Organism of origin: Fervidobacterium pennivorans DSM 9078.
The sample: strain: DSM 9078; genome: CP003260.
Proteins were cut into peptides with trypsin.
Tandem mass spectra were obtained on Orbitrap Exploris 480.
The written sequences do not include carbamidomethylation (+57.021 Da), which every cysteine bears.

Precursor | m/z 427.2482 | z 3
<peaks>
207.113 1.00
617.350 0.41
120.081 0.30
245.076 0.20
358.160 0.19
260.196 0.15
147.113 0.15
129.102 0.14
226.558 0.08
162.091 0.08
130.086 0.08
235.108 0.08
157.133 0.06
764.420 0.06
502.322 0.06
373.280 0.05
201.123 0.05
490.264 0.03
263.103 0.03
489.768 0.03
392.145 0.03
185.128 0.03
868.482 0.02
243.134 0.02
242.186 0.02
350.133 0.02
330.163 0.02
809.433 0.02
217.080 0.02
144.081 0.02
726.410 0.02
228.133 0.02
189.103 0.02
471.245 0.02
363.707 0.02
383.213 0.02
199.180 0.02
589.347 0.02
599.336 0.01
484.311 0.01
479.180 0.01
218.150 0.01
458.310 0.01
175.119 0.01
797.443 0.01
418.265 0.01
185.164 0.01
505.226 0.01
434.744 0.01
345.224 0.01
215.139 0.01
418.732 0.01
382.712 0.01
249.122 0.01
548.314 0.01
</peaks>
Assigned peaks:
y1	175.119
y3	345.224
y4	458.310
y5	589.347
y6	726.410
y6^2+	363.707
y7	797.443
y8	868.482
y8^2+	434.744
b2	185.128
y9-NH3^2+	490.264
a2	157.133
Top candidate: ALVQAAHMLGIR, about even / ALVQAAHMIGIR, about even
Observed mass: 1278.723 Da
Probably mixed in: SFDELLK (2+), giving y1 147.113, b2 235.108, y2 260.196, b3 350.133, y3 373.280, b4 479.180, y4 502.322, y5 617.350, y6 764.420